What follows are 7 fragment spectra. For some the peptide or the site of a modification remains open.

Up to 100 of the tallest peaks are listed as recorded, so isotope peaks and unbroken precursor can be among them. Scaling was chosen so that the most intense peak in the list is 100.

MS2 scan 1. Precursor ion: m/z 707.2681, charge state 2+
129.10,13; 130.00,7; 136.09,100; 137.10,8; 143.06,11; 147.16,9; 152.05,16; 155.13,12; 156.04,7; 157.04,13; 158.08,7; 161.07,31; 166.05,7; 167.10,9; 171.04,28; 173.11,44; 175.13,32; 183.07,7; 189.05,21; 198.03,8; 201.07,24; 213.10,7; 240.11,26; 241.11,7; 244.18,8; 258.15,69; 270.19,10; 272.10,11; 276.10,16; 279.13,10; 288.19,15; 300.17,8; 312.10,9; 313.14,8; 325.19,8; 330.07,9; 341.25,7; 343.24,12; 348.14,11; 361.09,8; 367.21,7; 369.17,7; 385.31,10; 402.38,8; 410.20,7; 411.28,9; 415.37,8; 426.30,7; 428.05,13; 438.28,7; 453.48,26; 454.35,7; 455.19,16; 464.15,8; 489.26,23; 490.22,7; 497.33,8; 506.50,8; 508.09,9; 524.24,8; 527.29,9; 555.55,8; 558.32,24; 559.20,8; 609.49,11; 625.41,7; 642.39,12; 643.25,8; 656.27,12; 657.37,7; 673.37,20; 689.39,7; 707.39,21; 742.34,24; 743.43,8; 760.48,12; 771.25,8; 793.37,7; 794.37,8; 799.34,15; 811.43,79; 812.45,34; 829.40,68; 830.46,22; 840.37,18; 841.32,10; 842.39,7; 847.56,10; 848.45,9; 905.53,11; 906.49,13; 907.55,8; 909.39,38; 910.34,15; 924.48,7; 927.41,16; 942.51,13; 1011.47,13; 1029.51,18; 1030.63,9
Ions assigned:
mz,ion
175.13,y1 +R
288.19,y2 +L
402.38,y3 +N
489.26,y4 +S
656.27,y5 +S(ph)
771.25,y6 +D
189.05,b2 +TS
276.10,b3 +S
157.04,y1-H2O
270.19,y2-H2O
558.32,y5-H3PO4
673.37,y6-H3PO4
760.48,y7-H3PO4
927.41,y8-H3PO4
464.15,y8-H3PO4 2+
171.04,b2-H2O
258.15,b3-H2O
161.07,a2
361.09,a4
490.22,y4 isotope
559.20,y5-H3PO4 isotope
Peptide matches:
#1 TSSLS(ph)SDS(ph)SNLR (45%)
#2 TSSLSS(ph)DS(ph)SNLR (35%)
#3 TSSLS(ph)SDSS(ph)NLR (5%)
#4 TSSLSS(ph)DSS(ph)NLR (5%)
The fragments leave the site open.

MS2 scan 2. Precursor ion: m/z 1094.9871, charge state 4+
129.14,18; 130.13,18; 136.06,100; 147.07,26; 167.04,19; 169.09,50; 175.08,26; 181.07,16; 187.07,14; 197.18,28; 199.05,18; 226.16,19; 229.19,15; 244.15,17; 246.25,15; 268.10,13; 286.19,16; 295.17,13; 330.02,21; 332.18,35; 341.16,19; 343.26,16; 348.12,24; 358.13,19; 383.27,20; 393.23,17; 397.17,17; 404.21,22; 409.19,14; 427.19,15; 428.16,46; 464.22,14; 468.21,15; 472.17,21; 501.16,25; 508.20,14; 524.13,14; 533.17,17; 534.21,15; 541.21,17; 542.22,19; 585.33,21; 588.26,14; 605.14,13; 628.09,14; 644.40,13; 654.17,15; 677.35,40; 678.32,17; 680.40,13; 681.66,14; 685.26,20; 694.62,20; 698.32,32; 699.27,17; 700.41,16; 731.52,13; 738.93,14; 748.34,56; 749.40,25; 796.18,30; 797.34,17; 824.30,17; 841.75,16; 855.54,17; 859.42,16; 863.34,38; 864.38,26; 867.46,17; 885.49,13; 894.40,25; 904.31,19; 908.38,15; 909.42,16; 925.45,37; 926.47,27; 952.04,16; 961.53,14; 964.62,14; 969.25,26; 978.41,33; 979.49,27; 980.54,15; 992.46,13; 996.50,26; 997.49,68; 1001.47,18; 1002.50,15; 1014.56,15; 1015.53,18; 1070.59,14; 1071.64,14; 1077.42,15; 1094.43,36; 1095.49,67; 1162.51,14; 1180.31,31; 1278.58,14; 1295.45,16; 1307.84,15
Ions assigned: nothing assigned
Peptide matches: not identified

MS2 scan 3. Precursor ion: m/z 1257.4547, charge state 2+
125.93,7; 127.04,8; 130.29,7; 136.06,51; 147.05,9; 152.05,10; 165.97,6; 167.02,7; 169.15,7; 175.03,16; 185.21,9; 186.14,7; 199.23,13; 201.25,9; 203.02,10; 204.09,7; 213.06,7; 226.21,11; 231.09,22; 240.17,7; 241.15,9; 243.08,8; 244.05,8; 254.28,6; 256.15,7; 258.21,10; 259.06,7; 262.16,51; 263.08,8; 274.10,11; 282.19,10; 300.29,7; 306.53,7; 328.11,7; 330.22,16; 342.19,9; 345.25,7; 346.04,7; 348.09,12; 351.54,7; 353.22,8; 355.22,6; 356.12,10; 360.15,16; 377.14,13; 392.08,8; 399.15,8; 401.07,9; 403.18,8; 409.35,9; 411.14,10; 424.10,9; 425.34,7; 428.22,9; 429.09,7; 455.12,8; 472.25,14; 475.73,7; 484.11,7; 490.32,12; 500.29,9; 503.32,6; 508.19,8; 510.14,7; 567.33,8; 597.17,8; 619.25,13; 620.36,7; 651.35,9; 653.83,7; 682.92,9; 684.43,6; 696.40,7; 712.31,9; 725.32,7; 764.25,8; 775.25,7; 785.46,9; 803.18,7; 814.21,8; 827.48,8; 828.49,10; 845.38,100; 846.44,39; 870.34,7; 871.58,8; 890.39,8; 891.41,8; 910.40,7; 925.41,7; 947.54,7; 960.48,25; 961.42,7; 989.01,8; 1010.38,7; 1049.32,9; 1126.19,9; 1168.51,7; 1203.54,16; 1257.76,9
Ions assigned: nothing assigned
Peptide matches: not identified

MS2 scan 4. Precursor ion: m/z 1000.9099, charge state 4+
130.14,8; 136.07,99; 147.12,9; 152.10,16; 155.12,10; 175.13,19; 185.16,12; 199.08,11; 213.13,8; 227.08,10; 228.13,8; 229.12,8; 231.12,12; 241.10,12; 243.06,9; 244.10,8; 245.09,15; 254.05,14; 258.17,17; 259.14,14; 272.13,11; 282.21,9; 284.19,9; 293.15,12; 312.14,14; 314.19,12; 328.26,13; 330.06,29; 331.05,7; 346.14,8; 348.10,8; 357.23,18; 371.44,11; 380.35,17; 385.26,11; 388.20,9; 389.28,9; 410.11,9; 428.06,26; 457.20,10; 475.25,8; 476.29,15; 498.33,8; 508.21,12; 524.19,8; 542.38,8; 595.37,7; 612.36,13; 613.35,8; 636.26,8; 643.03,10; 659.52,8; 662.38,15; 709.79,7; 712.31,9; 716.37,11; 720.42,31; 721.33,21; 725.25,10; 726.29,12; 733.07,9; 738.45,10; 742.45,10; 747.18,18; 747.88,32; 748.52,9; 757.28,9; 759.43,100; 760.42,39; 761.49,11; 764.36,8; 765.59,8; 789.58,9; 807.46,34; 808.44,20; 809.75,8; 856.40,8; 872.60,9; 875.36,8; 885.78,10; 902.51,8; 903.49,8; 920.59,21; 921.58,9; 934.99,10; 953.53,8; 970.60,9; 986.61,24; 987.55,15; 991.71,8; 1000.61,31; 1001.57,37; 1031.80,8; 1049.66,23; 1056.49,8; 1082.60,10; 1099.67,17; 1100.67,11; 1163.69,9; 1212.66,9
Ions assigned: nothing assigned
Peptide matches: no peptide assigned

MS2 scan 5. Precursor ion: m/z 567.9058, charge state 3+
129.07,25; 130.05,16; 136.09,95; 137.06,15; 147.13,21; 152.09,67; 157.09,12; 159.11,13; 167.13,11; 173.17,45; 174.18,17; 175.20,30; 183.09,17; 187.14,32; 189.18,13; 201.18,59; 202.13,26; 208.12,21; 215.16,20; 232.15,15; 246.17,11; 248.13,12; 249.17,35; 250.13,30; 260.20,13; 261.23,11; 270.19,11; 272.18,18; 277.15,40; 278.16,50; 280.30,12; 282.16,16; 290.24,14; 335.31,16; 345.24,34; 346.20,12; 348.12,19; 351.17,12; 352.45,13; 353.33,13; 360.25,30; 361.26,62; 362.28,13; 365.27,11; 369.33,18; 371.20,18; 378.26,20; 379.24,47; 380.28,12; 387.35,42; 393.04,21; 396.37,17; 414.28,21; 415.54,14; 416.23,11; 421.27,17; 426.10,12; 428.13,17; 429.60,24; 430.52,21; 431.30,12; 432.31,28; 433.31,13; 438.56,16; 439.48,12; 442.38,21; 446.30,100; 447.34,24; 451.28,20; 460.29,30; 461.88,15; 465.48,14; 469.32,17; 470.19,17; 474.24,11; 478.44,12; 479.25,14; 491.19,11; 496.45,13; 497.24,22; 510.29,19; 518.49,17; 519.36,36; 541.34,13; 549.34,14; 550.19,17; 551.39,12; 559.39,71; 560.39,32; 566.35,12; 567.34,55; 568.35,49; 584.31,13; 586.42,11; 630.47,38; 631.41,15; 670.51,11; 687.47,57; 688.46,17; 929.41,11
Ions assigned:
mz,ion
175.20,y1 +R
232.15,y2 +G
345.24,y3 +L
173.17,y3 2+
446.30,y4 +T
559.39,y5 +L
630.47,y6 +A
687.47,y7 +G
393.04,y8 2+ +P
282.16,b3 +GSH
497.24,b5 +SQ
249.17,b5 2+
584.31,b6 +S
215.16,y2-NH3
541.34,y5-H2O
351.17,b4-H2O
479.25,b5-H2O
447.34,y4 isotope
560.39,y5 isotope
631.41,y6 isotope
688.46,y7 isotope
Peptide matches:
#1 GSHSQSS(ph)S(ph)PGALTLGR (70%)
#2 GSHSQS(ph)SS(ph)PGALTLGR (20%)
#3 GSHSQS(ph)S(ph)SPGALTLGR (5%)
The fragments leave the site open.

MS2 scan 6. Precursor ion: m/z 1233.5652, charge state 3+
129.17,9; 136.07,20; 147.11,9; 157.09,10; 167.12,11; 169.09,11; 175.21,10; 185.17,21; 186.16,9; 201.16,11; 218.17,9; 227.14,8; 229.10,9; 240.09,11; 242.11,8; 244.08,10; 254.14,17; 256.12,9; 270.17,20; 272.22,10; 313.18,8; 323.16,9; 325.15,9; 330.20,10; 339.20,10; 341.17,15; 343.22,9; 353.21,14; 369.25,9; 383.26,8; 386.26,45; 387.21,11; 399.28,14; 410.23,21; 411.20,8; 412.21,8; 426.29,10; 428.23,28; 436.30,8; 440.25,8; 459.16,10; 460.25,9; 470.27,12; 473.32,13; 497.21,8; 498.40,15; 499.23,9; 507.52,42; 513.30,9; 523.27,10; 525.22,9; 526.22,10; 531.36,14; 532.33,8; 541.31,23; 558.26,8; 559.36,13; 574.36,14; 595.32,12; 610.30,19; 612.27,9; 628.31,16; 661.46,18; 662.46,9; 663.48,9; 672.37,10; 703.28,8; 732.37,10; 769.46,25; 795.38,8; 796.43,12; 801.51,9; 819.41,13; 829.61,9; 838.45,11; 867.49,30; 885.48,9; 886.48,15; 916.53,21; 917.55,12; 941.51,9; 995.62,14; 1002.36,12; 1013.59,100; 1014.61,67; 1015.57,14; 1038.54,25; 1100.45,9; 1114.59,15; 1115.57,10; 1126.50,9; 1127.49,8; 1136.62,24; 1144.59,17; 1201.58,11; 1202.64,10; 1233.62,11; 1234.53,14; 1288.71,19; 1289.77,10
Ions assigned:
mz,ion
147.11,y1 +K
218.17,y2 +A
386.26,y4 +PA
473.32,y5 +S
574.36,y6 +T
661.46,y7 +S
732.37,y8 +A
819.41,y9 +S
916.53,y10 +P
1013.59,y11 +P
507.52,y11 2+
1114.59,y12 +T
1288.71,y14 +SS
157.09,b2 +VG
270.17,b3 +I
369.25,b4 +V
498.40,b5 +E
595.32,b6 +P
769.46,b8 +SS
941.51,b10 +AT
201.16,y2-NH3
272.22,y3-NH3
242.11,a3
129.17,a2 or y1-H2O
387.21,y4 isotope
662.46,y7 isotope
917.55,y10 isotope
1014.61,y11 isotope
1115.57,y12 isotope
1289.77,y14 isotope
Peptide matches:
#1 VGIVEPSSATS(ph)GDSDDAAPSSSSILSSTPPSASTSPAAK (20%)
#2 VGIVEPSSATSGDS(ph)DDAAPSSSSILSSTPPSASTSPAAK (20%)
#3 VGIVEPSSATSGDSDDAAPS(ph)SSSILSSTPPSASTSPAAK (15%)
#4 VGIVEPSSATSGDSDDAAPSSSS(ph)ILSSTPPSASTSPAAK (15%)
#5 something unlisted (30%)
The fragments leave the site open.

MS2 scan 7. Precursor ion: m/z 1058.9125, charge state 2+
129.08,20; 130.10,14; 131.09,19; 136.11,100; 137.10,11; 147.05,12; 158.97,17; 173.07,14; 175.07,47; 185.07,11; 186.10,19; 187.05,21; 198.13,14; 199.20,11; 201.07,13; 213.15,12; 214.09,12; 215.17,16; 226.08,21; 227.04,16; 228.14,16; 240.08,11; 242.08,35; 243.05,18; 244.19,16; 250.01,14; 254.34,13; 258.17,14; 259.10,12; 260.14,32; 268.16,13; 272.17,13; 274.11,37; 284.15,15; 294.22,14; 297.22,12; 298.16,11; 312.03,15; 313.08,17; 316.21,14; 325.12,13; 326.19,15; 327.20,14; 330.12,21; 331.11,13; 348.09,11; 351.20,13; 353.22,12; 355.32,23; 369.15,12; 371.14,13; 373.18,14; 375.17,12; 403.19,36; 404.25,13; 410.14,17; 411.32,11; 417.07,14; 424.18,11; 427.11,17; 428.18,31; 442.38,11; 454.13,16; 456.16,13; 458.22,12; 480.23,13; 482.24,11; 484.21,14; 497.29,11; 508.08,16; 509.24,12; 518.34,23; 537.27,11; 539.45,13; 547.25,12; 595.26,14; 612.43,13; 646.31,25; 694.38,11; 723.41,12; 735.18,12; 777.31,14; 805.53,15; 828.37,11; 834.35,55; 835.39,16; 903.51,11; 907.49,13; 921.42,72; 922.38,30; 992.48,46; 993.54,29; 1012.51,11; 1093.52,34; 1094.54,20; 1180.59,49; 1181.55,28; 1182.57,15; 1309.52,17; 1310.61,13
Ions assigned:
mz,ion
175.07,y1 +R
274.11,y2 +V
403.19,y3 +E
518.34,y4 +D
646.31,y5 +Q
777.31,y6 +M
834.35,y7 +G
921.42,y8 +S
992.48,y9 +A
1093.52,y10 +T
547.25,y10 2+
1180.59,y11 +S
1309.52,y12 +E
158.97,b2 +SA
260.14,b3 +T
373.18,b4 +L
242.08,b3-H2O
131.09,a2
404.25,y3 isotope
835.39,y7 isotope
922.38,y8 isotope
993.54,y9 isotope
1094.54,y10 isotope
1181.55,y11 isotope
1310.61,y12 isotope
Peptide matches:
#1 SATLS(ph)S(ph)TESTASGMQDEVR (50%)
#2 SATLS(ph)ST(ph)ESTASGMQDEVR (20%)
#3 SATLSS(ph)T(ph)ESTASGMQDEVR (15%)
#4 something unlisted (15%)
The fragments leave the site open.

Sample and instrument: The sample originates from Mus musculus. The instrument used was Orbitrap Fusion Lumos. The fragment scans are low resolution (about ±0.5 m/z).